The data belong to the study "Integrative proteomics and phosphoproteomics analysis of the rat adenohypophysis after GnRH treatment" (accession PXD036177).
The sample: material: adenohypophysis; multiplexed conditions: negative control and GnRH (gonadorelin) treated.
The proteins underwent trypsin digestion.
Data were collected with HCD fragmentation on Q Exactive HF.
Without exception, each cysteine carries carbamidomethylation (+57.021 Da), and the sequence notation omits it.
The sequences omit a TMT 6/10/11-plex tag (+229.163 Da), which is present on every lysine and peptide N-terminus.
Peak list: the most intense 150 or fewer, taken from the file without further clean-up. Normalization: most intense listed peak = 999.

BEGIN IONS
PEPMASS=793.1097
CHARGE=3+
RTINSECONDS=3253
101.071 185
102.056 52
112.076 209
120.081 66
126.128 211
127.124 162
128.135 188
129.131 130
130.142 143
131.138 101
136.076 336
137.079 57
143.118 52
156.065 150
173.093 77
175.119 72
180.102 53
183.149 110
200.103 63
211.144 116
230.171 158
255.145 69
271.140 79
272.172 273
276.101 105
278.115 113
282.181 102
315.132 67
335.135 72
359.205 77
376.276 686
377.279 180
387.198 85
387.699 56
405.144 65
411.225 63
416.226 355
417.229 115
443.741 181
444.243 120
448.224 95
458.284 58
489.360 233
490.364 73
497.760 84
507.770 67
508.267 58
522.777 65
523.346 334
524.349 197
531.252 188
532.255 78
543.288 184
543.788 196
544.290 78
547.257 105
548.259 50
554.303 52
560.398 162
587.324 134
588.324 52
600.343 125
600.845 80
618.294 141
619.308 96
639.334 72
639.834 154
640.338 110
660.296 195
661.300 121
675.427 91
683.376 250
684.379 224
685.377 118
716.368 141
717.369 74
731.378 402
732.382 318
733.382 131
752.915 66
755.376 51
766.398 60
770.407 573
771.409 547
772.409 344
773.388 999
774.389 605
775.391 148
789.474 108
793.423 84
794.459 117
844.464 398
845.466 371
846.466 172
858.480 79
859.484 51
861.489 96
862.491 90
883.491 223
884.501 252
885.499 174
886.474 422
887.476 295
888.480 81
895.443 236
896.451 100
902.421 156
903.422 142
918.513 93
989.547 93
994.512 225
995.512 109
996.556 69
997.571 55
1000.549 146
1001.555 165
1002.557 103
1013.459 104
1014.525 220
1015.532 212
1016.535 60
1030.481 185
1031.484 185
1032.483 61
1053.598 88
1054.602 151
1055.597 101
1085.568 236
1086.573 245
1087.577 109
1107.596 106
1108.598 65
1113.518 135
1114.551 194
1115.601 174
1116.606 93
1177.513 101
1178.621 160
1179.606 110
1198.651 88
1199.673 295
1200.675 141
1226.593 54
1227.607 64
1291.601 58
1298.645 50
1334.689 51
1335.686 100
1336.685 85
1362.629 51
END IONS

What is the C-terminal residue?
Residue: lysine (K).

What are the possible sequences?
EM(ox)IFEVLAPLAENDAIK
Est. probability: 0.99

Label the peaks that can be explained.
102.056 = E immonium, 120.081 = F immonium, 126.128 = reporter ion, 127.124 = reporter ion, 128.135 = reporter ion, 129.131 = reporter ion, 130.142 = reporter ion, 131.138 = reporter ion, 230.171 = whole tag, 376.276 = y1, 377.279 = y1 13C, 489.360 = y2, 490.364 = y2 13C, 560.398 = y3, 600.343 = y9 2+, 600.845 = y9 2+ 13C, 675.427 = y4, 766.398 = b4, 789.474 = y5, 895.443 = b5, 896.451 = b5 13C, 918.513 = y6, 989.547 = y7, 994.512 = b6, 995.512 = b6 13C, 1001.555 = y16-NH3 2+, 1107.596 = b7, 1108.598 = b7 13C, 1178.621 = b8, 1199.673 = y9, 1200.675 = y9 13C
Likely interfering peptide: DLEEGIQALM(ox)QELEDGSPR, 3+, precursor 792.39. Ions: 175.119 = y1, 272.172 = y2, 359.205 = y3, 416.226 = y4, 458.284 = b2, 531.252 = y5, 587.324 = b3, 660.296 = y6, 716.368 = b4, 773.388 = b5, 886.474 = b6, 902.421 = y8, 1014.525 = b7, 1030.481 = y9, 1085.568 = b8, 1177.513 = y10, 1198.651 = b9